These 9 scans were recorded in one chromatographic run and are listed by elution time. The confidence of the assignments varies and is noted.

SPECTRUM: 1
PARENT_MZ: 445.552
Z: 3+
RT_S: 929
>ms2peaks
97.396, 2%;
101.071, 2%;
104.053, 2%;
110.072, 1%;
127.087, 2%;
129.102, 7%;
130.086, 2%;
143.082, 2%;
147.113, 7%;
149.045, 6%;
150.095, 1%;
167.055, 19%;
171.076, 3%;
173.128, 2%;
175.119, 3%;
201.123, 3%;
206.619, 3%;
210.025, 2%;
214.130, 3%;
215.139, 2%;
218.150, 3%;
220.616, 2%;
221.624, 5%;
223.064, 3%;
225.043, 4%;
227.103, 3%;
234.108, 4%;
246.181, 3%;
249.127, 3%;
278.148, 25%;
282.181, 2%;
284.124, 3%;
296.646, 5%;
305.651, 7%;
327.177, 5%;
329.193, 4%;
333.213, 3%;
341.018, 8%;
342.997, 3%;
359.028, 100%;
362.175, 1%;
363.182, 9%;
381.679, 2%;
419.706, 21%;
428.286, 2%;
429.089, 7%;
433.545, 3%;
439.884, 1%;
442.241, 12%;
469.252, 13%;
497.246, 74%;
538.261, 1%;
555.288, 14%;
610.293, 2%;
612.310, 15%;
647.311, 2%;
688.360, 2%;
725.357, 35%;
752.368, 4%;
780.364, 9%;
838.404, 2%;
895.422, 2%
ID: RGP[Oxidation]P[Oxidation]GP[Oxidation]P[Oxidation]GP[Oxidation]P[Oxidation]GPR
Confidence in the match: 90%
Lower-ranked matches: none close
Mods: oxidation on P3, oxidation on P4, oxidation on P6, oxidation on P7, oxidation on P9 and oxidation on P10 | Calculated monoisotopic mass: 1333.6375 Da | Cleavages seen: 10 of 12 | Precursor neutral mass: 1333.634 Da | Residues whose order the peaks leave open: R1-G2, G11-P12
Marked peaks:
y1 175.12
y3 329.19
y4 442.24
y4++ 221.62
y5 555.29
y5++ 278.15
y6 612.31
y7 725.36
y7++ 363.18
y8 838.40
y8++ 419.71
y9 895.42
b2 214.13
b3 327.18
b4++ 220.62
b5 497.25
b5++ 249.13
b6 610.29
b6++ 305.65
b7++ 362.18
b8 780.36
y5-NH3 538.26
b6-H2O++ 296.65
b8-H2O++ 381.68
a5 469.25
a8 752.37
int(GP[Oxidation]-CO) 143.08
int(GP[Oxidation]) 171.08
int(P[Oxidation]P[Oxidation]) 227.10
int(GP[Oxidation]P[Oxidation]) 284.12

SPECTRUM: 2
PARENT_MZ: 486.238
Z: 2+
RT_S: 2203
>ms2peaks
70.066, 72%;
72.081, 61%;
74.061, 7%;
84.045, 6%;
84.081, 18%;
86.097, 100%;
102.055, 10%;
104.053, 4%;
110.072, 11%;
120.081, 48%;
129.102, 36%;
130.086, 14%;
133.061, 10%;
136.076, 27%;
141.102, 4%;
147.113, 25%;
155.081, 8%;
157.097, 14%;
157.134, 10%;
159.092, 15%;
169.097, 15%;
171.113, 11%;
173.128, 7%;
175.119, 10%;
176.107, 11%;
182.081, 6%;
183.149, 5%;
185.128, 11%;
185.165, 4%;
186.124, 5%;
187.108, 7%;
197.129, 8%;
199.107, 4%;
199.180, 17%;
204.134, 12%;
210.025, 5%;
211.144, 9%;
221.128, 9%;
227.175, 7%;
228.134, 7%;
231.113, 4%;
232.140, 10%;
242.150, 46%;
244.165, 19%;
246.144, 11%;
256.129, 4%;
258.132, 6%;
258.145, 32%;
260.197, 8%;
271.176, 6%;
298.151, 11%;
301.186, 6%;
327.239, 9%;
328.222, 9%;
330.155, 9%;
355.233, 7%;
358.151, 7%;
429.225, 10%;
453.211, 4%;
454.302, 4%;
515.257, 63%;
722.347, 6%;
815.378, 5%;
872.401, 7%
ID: VGGGWPGEGR
Confidence in the match: 65%
Lower-ranked matches: none close
Precursor neutral mass: 970.461 Da
Marked peaks:
y1 175.12
y2 232.14
y5 515.26
y5++ 258.13
y8 815.38
y9 872.40
b2 157.10
a2 129.10
a3 186.12
int(GGGW) 358.15
Imm-P 70.07
Imm-V 72.08
Imm-E-H2O 84.05
Imm-E 102.06
Imm-W 159.09

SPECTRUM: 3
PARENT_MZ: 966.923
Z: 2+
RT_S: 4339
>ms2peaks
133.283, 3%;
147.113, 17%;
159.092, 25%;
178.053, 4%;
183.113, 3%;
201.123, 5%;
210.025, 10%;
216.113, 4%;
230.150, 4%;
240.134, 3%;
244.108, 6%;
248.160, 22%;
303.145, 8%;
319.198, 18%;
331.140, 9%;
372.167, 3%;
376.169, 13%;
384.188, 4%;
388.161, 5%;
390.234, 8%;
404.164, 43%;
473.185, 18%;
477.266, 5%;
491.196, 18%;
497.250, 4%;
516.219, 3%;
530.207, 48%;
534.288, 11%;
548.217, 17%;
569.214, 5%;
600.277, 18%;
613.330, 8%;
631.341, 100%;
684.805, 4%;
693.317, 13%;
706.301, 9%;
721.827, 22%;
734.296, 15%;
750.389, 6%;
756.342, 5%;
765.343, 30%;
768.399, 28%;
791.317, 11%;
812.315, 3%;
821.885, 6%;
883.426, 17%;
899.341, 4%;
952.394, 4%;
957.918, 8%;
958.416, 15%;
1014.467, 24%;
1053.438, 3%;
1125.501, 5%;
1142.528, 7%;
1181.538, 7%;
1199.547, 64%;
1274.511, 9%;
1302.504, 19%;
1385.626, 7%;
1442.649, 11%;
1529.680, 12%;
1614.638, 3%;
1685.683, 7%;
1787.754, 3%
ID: C[Pyro-carbamidomethyl]FISGWGQMDHPGSAATK
Confidence in the match: 75%
Lower-ranked matches: none close
Precursor neutral mass: 1931.831 Da
Marked peaks:
y1 147.11
y2 248.16
y3 319.20
y4 390.23
y5 477.27
y6 534.29
y7 631.34
y8 768.40
y9 883.43
y10 1014.47
y11 1142.53
y12 1199.55
y12++ 600.28
y13 1385.63
y13++ 693.32
y14 1442.65
y14++ 721.83
y15 1529.68
y15++ 765.34
y16++ 821.89
b3 404.16
b4 491.20
b5 548.22
b6 734.30
b7 791.32
b11 1302.50
b15 1614.64
b16 1685.68
y2-H2O 230.15
y7-H2O 613.33
y8-H2O 750.39
y11-NH3 1125.50
y12-H2O 1181.54
y13-NH3++ 684.81
y15-H2O++ 756.34
b4-H2O 473.19
b5-H2O 530.21
a3 376.17
a6 706.30
a11 1274.51
parent-H2O++ 957.92
parent-NH3++ 958.42
int(IS-H2O) 183.11
int(IS) 201.12
int(GW-CO) 216.11
int(GW) 244.11
int(SGW) 331.14
int(WGQ) 372.17
int(PGSAA) 384.19
int(SGWG) 388.16
Imm-W 159.09

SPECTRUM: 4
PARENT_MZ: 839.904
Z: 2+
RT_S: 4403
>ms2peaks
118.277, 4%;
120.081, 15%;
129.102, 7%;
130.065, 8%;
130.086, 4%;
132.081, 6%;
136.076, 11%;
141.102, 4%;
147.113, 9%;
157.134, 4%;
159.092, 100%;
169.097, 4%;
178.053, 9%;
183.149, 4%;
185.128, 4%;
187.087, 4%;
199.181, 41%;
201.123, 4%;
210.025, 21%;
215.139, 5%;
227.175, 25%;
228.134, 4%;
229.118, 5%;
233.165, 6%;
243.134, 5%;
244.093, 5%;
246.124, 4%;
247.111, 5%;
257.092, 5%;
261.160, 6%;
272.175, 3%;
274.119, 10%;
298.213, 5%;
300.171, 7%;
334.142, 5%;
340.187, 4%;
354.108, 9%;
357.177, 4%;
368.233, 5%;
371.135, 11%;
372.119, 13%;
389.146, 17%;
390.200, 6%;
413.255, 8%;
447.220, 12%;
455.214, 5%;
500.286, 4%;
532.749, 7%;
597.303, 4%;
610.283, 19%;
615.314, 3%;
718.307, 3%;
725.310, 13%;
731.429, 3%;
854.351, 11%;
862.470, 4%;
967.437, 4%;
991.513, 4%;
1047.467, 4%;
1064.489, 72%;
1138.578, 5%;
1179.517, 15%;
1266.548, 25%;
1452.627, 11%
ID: LLWSDPLEDYGNEK
Confidence in the match: 99%
Lower-ranked matches: none close
Mods: none | Calculated monoisotopic mass: 1677.7886 Da | Cleavages seen: 11 of 13 | Precursor neutral mass: 1677.793 Da | Residues whose order the peaks leave open: N12-E13
Marked peaks:
y1 147.11
y3 390.20
y4 447.22
y5 610.28
y6 725.31
y7 854.35
y8 967.44
y9 1064.49
y9++ 532.75
y10 1179.52
y11 1266.55
y12 1452.63
b2 227.18
b3 413.26
b4 500.29
b5 615.31
y1-H2O 129.10
y1-NH3 130.09
y9-NH3 1047.47
y12-NH3++ 718.31
b5-H2O 597.30
a2 199.18
int(LE-CO) 215.14
int(LE) 243.13
int(NE) 244.09
int(WS-CO) 246.12
int(LW-CO) 272.18
int(WS) 274.12
int(LW) 300.17
int(PLE) 340.19
int(WSD-H2O) 371.14
int(WSD) 389.15
int(DPLE) 455.21
Imm-Y 136.08
Imm-W 159.09

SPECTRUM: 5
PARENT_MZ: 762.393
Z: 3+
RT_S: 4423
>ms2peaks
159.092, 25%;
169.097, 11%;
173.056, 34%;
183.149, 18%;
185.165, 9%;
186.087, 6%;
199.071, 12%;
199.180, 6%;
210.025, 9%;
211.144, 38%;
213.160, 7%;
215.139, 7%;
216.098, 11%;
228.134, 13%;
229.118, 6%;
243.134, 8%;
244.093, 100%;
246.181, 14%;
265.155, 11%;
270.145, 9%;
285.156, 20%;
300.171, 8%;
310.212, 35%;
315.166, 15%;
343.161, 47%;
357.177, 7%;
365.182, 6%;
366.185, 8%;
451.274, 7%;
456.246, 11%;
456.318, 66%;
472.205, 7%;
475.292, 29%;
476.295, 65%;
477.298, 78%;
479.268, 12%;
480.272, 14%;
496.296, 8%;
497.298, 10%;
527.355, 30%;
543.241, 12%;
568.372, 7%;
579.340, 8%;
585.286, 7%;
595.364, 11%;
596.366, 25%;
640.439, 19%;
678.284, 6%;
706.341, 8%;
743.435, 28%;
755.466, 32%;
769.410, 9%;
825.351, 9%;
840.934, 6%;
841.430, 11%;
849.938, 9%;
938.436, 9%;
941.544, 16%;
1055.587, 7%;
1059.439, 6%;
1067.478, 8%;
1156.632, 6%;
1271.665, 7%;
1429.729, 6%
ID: DGAVIEPATSADTNWDIAPLVK as its M+2 isotope
Confidence in the match: 99%
Lower-ranked matches: none close
Mods: none | Calculated monoisotopic mass: 2282.1430 Da | Cleavages seen: 15 of 21 | Precursor neutral mass: 2284.157 Da (M+2 peak) | Residues whose order the peaks leave open: D1-G2, P7-T9, S10-A11, P19-L20, V21-K22
Marked peaks:
y2 246.18
y4 456.32
y5 527.36
y6 640.44
y7 755.47
y8 941.54
y9 1055.59
y10 1156.63
y11 1271.67
y13 1429.73
y16++ 849.94
b2 173.06
b3 244.09
b4 343.16
b5 456.25
b6 585.29
y16-H2O++ 840.93
y16-NH3++ 841.43
a3 216.10
a4 315.17
int(PA) 169.10
int(PL-CO) 183.15
int(VI-CO) 185.17
int(PL) 211.14
int(VI) 213.16
int(IE-CO) 215.14
int(GAV) 228.13
int(DI) 229.12
int(IE) 243.13
int(PAT) 270.15
int(PLV) 310.21
int(PATS) 357.18
int(PATSAD) 543.24
Imm-W 159.09

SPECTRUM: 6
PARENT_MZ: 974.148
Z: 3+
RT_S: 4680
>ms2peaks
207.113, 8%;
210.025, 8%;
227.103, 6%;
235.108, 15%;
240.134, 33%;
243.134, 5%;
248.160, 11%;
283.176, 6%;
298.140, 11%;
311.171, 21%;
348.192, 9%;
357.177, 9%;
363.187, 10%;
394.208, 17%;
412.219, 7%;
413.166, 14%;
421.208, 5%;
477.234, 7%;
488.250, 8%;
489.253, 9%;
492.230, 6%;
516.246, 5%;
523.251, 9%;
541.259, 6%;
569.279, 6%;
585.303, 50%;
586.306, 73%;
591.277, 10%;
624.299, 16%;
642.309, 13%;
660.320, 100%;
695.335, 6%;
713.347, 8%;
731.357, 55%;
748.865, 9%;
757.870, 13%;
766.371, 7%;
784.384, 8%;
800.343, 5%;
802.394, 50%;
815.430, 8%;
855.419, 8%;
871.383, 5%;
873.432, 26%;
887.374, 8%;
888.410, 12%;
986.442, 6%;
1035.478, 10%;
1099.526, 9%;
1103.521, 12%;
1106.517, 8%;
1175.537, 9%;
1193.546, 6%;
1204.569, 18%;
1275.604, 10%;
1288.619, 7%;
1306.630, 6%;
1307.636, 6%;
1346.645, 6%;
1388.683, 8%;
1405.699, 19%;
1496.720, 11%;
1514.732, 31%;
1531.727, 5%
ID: AYLENPEAFASLVPAAATETAAAPAEDTK as its M+1 isotope
Confidence in the match: 99%
Lower-ranked matches: none close
Mods: none | Calculated monoisotopic mass: 2918.4185 Da | Cleavages seen: 21 of 28 | Precursor neutral mass: 2919.422 Da (M+1 peak) | Residues whose order the peaks leave open: A1-Y2, P6-A8, P14-A15, E19-T20, P24-A25, T28-K29
Marked peaks:
y2 248.16
y3 363.19
y4 492.23
y6 660.32
y7 731.36
y8 802.39
y9 873.43
y11 1103.52
y12 1204.57
y13 1275.60
y14 1346.65
y16 1514.73
y16++ 757.87
b2 235.11
b3 348.19
b4 477.23
b5 591.28
b8 888.41
b9 1035.48
b10 1106.52
b11 1193.55
b12 1306.63
b13 1405.70
y6-H2O 642.31
y7-H2O 713.35
y7-H2O++ 357.18
y8-H2O 784.38
y9-H2O 855.42
y16-H2O 1496.72
y16-H2O++ 748.87
b7-NH3 800.34
b8-NH3 871.38
b11-H2O 1175.54
b12-H2O 1288.62
b13-NH3 1388.68
a2 207.11
int(PE) 227.10
int(PAA) 240.13
int(LE) 243.13
int(PEA) 298.14
int(PAAA) 311.17
int(PAAAT) 412.22
int(PAED) 413.17
int(PEAFA) 516.25
int(PAAATE) 541.26
b12 13C 1307.64

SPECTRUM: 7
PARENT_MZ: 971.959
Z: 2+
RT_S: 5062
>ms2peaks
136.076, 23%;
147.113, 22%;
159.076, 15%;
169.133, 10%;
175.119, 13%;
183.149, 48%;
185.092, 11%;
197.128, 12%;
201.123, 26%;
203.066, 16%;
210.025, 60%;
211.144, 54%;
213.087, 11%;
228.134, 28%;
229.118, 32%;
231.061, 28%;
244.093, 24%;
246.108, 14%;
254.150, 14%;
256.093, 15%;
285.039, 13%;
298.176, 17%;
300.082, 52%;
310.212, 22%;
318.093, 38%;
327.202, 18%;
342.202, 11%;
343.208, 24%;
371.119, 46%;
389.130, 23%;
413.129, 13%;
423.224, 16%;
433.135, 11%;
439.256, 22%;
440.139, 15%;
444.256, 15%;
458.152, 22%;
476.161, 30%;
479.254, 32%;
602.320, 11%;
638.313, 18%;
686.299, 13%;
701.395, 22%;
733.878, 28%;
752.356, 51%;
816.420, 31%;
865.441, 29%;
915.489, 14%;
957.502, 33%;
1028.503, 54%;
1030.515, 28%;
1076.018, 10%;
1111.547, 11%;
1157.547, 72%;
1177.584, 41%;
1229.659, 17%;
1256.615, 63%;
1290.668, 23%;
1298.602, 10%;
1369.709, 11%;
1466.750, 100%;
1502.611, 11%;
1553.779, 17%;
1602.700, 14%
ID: DDSASPIVEYINSQFEK as its M+1 isotope
Confidence in the match: 99%
Lower-ranked matches: none close
Mods: none | Calculated monoisotopic mass: 1940.9004 Da | Cleavages seen: 13 of 16 | Precursor neutral mass: 1941.903 Da (M+1 peak) | Residues whose order the peaks leave open: S13-Q14, F15-E16
Marked peaks:
y1 147.11
y3 423.22
y5 638.31
y6 752.36
y7 865.44
y8 1028.50
y9 1157.55
y10 1256.62
y11 1369.71
y12 1466.75
y12++ 733.88
y13 1553.78
b2 231.06
b3 318.09
b4 389.13
b5 476.16
b7 686.30
b3-H2O 300.08
b4-H2O 371.12
b5-H2O 458.15
a2 203.07
int(SA) 159.08
int(PI-CO) 183.15
int(SP) 185.09
int(VE-CO) 201.12
int(PI) 211.14
int(IN) 228.13
int(VE) 229.12
int(SAS) 246.11
int(SPI) 298.18
int(PIV) 310.21
int(IVE) 342.20
int(PIVE) 439.26
int(PIVEY) 602.32
Imm-Y 136.08

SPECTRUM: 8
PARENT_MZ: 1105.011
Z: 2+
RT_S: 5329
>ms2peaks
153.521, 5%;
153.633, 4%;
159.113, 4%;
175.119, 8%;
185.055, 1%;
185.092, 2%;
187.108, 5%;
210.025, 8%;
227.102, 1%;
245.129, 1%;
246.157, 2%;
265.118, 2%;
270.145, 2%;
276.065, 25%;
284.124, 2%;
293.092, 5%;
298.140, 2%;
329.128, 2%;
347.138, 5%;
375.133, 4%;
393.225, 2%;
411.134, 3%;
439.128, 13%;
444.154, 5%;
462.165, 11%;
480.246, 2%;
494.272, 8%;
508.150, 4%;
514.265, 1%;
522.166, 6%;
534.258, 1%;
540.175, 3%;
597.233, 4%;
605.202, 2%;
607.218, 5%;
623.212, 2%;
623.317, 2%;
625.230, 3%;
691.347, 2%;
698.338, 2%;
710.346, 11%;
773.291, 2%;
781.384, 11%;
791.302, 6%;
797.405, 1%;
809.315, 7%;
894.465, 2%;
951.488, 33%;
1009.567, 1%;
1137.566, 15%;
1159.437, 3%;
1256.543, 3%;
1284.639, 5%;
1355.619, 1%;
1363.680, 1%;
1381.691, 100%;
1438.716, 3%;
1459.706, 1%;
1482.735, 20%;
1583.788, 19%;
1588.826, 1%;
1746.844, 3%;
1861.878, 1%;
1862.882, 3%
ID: SVC[Carbamidomethyl]DYTTPFWGLASETFAR as its M+1 isotope
Confidence in the match: 99%
Lower-ranked matches: none close
Mods: carbamidomethylation on C3 | Calculated monoisotopic mass: 2206.9994 Da | Cleavages seen: 17 of 18 | Precursor neutral mass: 2208.007 Da (M+1 peak) | Residues whose order the peaks leave open: S1-V2
Marked peaks:
y1 175.12
y2 246.16
y3 393.23
y4 494.27
y5 623.32
y6 710.35
y7 781.38
y8 894.47
y9 951.49
y10 1137.57
y11 1284.64
y12 1381.69
y12++ 691.35
y13 1482.74
y14 1583.79
y15 1746.84
y16 1861.88
b2 187.11
b3 347.14
b4 462.17
b5 625.23
y12-H2O 1363.68
b3-H2O 329.13
b4-H2O 444.15
b5-H2O 607.22
b7-H2O 809.32
a2 159.11
a5 597.23
int(PF) 245.13
int(YT) 265.12
int(C[Carbamidomethyl]D) 276.07
int(VC[Carbamidomethyl]D) 375.13
int(C[Carbamidomethyl]DY) 439.13
int(C[Carbamidomethyl]DYT) 540.18
y16 13C 1862.88

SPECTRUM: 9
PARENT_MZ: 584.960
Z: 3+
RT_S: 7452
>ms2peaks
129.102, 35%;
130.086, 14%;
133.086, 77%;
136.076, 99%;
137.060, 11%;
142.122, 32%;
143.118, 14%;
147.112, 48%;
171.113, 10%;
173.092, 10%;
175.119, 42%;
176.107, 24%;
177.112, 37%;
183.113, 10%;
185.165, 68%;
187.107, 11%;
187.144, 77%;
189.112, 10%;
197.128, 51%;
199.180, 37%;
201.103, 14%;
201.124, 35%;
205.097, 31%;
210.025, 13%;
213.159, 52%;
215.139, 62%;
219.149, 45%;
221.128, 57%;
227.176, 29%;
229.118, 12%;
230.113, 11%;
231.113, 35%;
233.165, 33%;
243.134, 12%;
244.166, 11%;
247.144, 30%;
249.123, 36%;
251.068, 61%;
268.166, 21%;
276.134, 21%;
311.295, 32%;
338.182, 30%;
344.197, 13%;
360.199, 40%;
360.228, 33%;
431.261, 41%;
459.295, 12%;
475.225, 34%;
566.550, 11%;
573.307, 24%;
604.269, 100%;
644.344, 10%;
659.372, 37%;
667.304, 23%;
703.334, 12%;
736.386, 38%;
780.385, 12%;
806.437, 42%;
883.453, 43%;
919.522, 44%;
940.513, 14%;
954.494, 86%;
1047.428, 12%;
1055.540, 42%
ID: VLFVFVDNDVEDNAR as its M+1 isotope
Confidence in the match: 99%
Lower-ranked matches: none close
Mods: none | Calculated monoisotopic mass: 1750.8526 Da | Cleavages seen: 9 of 14 | Precursor neutral mass: 1751.858 Da (M+1 peak) | Residues whose order the peaks leave open: V1-L2, F5-V6, D7-D9, N13-A14
Marked peaks:
y1 175.12
y3 360.20
y4 475.23
y5 604.27
y6 703.33
y9 1047.43
b2 213.16
b3 360.23
b4 459.30
a2 185.17

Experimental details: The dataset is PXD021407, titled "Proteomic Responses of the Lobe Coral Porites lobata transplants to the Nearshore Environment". The material is from Porites lobata. Conditions of this sample: material: coral fragment; extract: host S9 post-mitochondrial protein fraction, tryptic digest. Proteins were proteolysed with trypsin. The spectra come from Q Exactive, and fragmentation was by HCD.